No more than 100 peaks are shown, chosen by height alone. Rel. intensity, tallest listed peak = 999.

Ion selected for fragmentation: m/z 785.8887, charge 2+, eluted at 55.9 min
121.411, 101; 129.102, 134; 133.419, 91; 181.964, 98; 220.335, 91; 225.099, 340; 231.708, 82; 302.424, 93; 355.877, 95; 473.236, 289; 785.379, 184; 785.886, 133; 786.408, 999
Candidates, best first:
#1 SHFEANNGKLPDNK (tentative)
Measured neutral mass: 1569.763 Da
Fragment assignments: 225.10: b2; 473.24: y4; 129.10: y1-H2O; 785.89: precursor++

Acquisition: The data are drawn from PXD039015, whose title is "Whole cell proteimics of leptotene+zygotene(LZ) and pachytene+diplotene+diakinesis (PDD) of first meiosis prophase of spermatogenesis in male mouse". Organism(s): Mus musculus. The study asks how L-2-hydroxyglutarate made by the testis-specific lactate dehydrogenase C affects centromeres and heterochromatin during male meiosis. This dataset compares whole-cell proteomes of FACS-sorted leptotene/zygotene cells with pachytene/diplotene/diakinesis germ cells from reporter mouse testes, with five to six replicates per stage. Digested with trypsin. The mass spectrometer used was Q Exactive Plus, with HCD as the fragmentation method.